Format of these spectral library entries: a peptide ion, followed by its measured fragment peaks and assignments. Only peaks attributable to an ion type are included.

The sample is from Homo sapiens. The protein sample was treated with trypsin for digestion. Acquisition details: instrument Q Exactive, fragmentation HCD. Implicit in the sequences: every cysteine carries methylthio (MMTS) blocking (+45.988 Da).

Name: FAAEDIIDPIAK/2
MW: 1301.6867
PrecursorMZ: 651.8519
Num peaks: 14
102.055 11 immonium E
120.081 100 immonium F
129.103 6 y1-18
147.113 11 y1
191.118 42 a2
218.150 21 y2
219.113 57 b2
290.150 16 b3
316.114 11 int(AED)
326.170 27 int(IDP)
428.287 70 y4
543.316 10 y5
656.394 15 y6
884.514 18 y8
Certainty: very high